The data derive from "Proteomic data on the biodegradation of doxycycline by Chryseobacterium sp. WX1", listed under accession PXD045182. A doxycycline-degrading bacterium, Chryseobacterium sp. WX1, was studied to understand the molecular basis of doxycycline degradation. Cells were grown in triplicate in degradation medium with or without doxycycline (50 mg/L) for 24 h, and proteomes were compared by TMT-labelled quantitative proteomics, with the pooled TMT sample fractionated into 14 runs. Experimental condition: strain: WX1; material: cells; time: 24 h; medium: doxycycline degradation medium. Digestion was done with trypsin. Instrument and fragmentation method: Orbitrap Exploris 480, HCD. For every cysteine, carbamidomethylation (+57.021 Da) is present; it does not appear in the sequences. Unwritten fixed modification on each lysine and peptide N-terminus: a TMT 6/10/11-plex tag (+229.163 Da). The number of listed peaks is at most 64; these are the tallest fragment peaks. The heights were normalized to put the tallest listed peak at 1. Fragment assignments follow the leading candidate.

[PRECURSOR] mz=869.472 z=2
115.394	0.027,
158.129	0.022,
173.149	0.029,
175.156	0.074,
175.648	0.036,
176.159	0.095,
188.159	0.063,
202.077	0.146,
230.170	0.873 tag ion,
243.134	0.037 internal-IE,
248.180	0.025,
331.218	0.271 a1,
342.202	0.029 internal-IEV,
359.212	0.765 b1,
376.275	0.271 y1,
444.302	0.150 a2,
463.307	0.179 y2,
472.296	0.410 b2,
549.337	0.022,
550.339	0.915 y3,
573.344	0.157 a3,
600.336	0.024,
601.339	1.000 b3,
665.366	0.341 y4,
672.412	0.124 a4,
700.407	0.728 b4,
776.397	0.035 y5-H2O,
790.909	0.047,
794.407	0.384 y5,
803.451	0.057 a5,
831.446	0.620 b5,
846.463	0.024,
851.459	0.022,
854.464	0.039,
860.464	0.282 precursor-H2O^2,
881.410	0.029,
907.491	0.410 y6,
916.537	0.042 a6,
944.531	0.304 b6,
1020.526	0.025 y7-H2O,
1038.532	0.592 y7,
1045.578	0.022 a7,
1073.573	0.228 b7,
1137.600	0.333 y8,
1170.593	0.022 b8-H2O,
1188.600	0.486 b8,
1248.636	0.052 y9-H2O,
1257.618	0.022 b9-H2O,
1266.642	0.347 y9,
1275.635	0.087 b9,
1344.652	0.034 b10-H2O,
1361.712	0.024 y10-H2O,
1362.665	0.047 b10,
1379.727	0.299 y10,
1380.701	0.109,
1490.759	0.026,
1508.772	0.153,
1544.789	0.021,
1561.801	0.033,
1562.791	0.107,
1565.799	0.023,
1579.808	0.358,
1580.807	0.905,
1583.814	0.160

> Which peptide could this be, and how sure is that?
1. EIEVMLEDSSK, 99%

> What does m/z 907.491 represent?
The annotation at m/z 907.491 is y6, which stands for the last 6 residues (LEDSSK), charge 1+.

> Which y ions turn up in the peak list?
y1, y2, y3, y4, y5, y6, y7, y8, y9 and y10.

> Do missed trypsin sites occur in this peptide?
Zero.

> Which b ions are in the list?
b1, b2, b3, b4, b5, b6, b7, b8, b9 and b10.